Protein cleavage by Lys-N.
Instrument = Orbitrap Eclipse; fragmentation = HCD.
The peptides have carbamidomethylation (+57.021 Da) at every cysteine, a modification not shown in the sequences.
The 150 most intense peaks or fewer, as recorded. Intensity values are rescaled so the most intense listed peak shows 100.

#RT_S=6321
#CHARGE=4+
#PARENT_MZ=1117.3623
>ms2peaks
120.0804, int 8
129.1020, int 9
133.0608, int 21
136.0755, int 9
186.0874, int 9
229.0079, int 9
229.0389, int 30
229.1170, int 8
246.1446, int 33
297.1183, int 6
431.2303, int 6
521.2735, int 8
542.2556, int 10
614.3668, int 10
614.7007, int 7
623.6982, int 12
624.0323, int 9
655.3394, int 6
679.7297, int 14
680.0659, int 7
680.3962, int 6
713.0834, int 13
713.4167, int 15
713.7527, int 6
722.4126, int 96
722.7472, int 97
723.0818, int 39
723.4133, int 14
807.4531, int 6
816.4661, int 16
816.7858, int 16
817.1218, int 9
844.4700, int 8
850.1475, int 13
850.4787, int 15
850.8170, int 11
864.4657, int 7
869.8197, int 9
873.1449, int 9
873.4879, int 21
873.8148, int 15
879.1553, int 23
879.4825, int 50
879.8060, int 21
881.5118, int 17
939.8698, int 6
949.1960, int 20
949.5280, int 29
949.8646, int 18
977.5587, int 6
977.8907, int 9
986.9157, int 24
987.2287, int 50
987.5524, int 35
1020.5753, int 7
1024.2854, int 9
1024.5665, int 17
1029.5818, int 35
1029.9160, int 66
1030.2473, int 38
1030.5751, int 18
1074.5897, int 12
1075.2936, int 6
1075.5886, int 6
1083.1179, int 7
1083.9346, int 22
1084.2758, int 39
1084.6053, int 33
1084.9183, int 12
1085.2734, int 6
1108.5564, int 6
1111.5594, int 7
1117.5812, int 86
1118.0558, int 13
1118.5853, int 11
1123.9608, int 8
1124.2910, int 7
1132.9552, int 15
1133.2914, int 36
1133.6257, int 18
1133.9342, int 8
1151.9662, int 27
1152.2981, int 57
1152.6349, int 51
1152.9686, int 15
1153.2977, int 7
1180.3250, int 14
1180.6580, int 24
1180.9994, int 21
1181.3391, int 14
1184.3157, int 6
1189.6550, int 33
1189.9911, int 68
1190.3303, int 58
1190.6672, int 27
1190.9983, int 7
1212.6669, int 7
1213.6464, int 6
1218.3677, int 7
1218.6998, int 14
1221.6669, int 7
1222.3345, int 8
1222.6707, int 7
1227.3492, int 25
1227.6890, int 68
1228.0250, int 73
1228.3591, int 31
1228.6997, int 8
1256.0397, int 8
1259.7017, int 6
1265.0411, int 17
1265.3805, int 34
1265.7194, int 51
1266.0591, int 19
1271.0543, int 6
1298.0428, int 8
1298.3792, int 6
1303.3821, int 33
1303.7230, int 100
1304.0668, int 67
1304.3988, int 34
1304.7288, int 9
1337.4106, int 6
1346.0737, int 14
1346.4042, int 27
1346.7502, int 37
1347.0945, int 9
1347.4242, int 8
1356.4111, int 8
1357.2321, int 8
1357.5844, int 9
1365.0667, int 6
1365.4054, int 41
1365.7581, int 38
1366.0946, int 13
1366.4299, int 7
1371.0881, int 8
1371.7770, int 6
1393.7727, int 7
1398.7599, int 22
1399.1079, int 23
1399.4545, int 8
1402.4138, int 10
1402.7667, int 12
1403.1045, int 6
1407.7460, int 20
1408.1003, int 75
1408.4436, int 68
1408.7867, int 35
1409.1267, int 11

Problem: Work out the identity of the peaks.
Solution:
| m/z | ion |
|---|---|
| 133.0608 | y1 |
| 246.1446 | y2 |
| 431.2303 | y4 |
| 881.5118 | b8 |
| 623.6982 | b16+++ |
| 679.7297 | b18+++ |
| 1083.1179 | b19++ |
| 722.4126 | b19+++ |
| 816.4661 | b22+++ |
| 850.1475 | b23+++ |
| 879.1553 | b24+++ |
| 949.1960 | b26+++ |
| 1029.5818 | b28+++ |
| 1083.9346 | b29+++ |
| 1132.9552 | b30+++ |
| 1151.9662 | b31+++ |
| 1189.6550 | b32+++ |
| 1227.3492 | b33+++ |
| 1265.0411 | b34+++ |
| 1303.3821 | b35+++ |
| 1346.0737 | b36+++ |
| 1365.0667 | b37+++ |
| 1407.7460 | b38+++ |
| 229.1170 | y2-NH3 |
| 542.2556 | y5-NH3 |
| 1074.5897 | b19-NH3++ |
| 120.0804 | imm(F) |
| 136.0755 | imm(Y) |
| 624.0323 | b16+++ isotope |
| 680.0659 | b18+++ isotope |
| 680.3962 | b18+++ 2nd isotope |
| 722.7472 | b19+++ isotope |
| 723.0818 | b19+++ 2nd isotope |
| 723.4133 | b19+++ 3rd isotope |
| 850.4787 | b23+++ isotope |
| 850.8170 | b23+++ 2nd isotope |
| 879.4825 | b24+++ isotope |
| 949.5280 | b26+++ isotope |
| 949.8646 | b26+++ 2nd isotope |
| 1029.9160 | b28+++ isotope |
| 1030.2473 | b28+++ 2nd isotope |
| 1030.5751 | b28+++ 3rd isotope |
| 1084.2758 | b29+++ isotope |
| 1084.6053 | b29+++ 2nd isotope |
| 1133.2914 | b30+++ isotope |
| 1133.6257 | b30+++ 2nd isotope |
| 1152.2981 | b31+++ isotope |
| 1152.6349 | b31+++ 2nd isotope |
| 1152.9686 | b31+++ 3rd isotope |
| 1189.9911 | b32+++ isotope |
| 1190.3303 | b32+++ 2nd isotope |
| 1190.6672 | b32+++ 3rd isotope |
| 1227.6890 | b33+++ isotope |
| 1228.0250 | b33+++ 2nd isotope |
| 1228.3591 | b33+++ 3rd isotope |
| 1265.3805 | b34+++ isotope |
| 1265.7194 | b34+++ 2nd isotope |
| 1266.0591 | b34+++ 3rd isotope |
| 1303.7230 | b35+++ isotope |
| 1304.0668 | b35+++ 2nd isotope |
| 1304.3988 | b35+++ 3rd isotope |
| 1346.4042 | b36+++ isotope |
| 1346.7502 | b36+++ 2nd isotope |
| 1347.0945 | b36+++ 3rd isotope |

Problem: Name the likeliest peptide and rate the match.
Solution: KGILRTPDTIRRFQSVPAQPGQTSPLLQYFGILLDQGQLN [confident]

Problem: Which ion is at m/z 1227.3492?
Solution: The identity of the m/z 1227.3492 peak is b33+++: the first 33 residues (KGILRTPDTIRRFQSVPAQPGQTSPLLQYFGIL), charge 3+.

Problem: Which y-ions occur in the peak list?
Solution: y1, y2 and y4.

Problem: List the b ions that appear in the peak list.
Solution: b8, b16, b18, b19, b22, b23, b24, b26, b28, b29, b30, b31, b32, b33, b34, b35, b36, b37 and b38.